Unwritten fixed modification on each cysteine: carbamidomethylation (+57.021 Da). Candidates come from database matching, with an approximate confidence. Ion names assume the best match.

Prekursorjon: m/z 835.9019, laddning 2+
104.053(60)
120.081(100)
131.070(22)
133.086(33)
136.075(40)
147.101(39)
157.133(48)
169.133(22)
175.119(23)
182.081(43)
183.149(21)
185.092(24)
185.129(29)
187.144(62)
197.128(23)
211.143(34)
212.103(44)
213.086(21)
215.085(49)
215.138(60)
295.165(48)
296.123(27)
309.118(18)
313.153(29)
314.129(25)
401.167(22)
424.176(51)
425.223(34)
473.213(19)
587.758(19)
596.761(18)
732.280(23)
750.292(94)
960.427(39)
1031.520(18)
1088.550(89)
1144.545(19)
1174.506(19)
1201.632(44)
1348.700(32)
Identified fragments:
* 104.05 = imm. M
* 120.08 = imm. F
* 136.08 = imm. Y
* 157.13 = a(2)
* 182.08 = y(1)
* 185.13 = b(2)
* 295.17 = y(2)
* 401.17 = int. PSES
* 1144.55 = b(11)
First choice: ALPSESSFDPLMTLY
Confidence: 0.75
Precursor neutral mass: 1669.789 Da

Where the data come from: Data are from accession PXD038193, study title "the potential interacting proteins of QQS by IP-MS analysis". The sample originates from Arabidopsis thaliana. Sample details: material: anthers; time: flower stage 12-15; genotype: QQS overexpression (35S:QQS-Flag); extract: anti-FLAG immunoprecipitation. The peptides come from proteins digested with trypsin. The peptide ions were fragmented by HCD; the mass spectrometer was LTQ.